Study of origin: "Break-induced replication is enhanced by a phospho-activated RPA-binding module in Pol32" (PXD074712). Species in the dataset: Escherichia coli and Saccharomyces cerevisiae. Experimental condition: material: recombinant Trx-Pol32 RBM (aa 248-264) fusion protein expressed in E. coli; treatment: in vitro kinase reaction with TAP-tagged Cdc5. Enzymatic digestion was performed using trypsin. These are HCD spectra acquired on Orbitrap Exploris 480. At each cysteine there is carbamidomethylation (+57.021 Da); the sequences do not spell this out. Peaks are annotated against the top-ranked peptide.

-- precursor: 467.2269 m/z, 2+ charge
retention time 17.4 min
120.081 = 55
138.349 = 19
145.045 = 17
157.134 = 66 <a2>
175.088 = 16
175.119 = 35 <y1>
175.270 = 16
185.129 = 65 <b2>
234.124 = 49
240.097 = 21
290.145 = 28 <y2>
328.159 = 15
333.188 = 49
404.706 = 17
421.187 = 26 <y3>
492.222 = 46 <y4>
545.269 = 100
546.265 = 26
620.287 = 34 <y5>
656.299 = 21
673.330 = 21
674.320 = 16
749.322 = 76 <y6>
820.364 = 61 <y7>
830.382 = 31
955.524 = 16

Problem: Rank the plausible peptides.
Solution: LAEQAMDR, probability 0.99

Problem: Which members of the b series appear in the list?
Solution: b2.